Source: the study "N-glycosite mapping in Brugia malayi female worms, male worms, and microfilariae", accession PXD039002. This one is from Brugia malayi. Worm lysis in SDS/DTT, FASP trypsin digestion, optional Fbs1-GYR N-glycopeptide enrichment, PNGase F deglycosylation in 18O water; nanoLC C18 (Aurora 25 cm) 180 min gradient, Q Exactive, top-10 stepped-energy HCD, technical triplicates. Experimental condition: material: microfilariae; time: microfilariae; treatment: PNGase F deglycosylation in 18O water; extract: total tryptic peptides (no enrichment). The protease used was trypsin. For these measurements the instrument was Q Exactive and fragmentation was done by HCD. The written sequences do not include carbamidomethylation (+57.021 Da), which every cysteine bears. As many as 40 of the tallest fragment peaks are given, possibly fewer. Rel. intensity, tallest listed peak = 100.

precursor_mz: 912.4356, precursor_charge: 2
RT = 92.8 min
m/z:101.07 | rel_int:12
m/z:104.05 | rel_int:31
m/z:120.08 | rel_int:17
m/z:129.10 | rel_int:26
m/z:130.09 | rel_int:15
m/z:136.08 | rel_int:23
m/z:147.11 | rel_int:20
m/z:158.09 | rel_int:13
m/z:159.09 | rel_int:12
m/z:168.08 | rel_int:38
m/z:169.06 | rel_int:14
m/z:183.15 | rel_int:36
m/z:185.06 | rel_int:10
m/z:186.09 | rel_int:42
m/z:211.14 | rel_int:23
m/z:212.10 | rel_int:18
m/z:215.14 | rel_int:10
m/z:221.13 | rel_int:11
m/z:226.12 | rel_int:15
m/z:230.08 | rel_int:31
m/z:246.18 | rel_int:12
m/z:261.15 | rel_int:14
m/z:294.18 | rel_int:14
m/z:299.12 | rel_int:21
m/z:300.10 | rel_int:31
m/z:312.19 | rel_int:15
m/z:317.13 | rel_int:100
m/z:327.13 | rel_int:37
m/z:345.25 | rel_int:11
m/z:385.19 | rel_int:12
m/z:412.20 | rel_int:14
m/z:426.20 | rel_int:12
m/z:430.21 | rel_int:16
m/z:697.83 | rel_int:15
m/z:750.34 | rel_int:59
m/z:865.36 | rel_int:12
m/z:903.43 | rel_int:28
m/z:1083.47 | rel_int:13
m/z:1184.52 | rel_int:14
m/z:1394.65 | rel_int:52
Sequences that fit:
1. QGMLPLTFADPNDYNK: very high, 99%
Precursor mass error: +0.4 ppm
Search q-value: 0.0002
Source protein: Aconitate hydratase, mitochondrial (bma-aco-2.5, A0A0J9Y9D6)
Protein positions: 695-710
Protein's organism: Brugia malayi
Neutral mass: 1822.857 Da
Annotated peaks: a1 (101.07), immonium M (104.05), immonium F (120.08), y1-H2O (129.10), y1-NH3 (130.09), immonium Y (136.08), y1 (147.11), a2 (158.09), b2-H2O (168.08), b2-NH3 (169.06), internal LP-CO (183.15), b2 (186.09), internal LP (211.14), internal PN (212.10), internal LT (215.14), internal ND (230.08), y2 (261.15), internal PLT-H2O (294.18), b3-H2O (299.12), b3-NH3 (300.10), internal PLT (312.19), b3 (317.13), internal DPN (327.13), b4-H2O (412.20), b4 (430.21), y12++ (697.83), y6 (750.34), y7 (865.36), p-H2O++ (903.43), y9 (1083.47), y10 (1184.52), y12 (1394.65)